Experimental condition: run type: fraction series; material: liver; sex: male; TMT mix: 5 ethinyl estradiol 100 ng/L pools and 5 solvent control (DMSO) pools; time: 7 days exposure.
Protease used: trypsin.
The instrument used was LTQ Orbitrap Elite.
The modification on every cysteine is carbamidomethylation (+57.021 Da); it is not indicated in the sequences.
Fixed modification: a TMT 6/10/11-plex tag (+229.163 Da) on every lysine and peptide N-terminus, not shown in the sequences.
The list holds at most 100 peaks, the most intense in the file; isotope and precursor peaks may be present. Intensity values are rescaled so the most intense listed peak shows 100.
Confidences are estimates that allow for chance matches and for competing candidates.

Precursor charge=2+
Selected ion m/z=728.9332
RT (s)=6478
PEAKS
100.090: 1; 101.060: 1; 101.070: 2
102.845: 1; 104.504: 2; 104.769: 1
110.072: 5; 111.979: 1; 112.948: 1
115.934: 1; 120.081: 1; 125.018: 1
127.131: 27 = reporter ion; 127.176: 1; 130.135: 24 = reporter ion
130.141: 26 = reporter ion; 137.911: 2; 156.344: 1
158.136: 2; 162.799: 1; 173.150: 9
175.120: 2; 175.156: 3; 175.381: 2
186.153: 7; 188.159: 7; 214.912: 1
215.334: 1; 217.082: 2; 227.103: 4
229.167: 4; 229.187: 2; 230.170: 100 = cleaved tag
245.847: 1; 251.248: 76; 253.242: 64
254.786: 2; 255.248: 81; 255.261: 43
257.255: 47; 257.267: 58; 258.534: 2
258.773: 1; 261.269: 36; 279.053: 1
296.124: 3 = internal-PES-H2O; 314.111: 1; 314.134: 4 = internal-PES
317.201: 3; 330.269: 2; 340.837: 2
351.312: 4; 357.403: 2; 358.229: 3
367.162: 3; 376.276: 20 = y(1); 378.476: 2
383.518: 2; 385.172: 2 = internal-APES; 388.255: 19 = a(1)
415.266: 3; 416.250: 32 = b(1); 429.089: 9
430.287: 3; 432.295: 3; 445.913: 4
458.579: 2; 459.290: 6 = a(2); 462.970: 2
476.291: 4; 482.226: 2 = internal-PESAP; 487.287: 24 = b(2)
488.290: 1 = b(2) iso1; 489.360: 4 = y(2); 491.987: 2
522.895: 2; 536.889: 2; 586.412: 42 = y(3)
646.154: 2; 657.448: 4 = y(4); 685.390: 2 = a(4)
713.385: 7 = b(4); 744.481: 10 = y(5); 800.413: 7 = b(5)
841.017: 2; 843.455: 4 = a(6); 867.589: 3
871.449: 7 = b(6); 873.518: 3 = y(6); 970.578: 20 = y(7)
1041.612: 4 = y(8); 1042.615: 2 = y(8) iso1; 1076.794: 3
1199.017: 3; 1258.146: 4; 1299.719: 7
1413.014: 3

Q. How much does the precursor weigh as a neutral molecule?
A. Subtract 1.00728 from the m/z and multiply the result by 2: 1455.852 Da.

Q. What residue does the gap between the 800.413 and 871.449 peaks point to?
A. Gap: 71.036 | Match: alanine (A) | Residue mass: 71.037

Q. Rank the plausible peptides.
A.
- WAPESAPLK (secure)

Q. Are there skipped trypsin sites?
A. No missed sites.

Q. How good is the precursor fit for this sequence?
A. The theoretical value, m/z 728.9318, yields a relative error of +1.9 ppm.

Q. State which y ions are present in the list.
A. y1, y2, y3, y4, y5, y6, y7 and y8.

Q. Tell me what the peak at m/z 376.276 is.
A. The ion y(1) accounts for m/z 376.276: the last residue (K), charge 1+.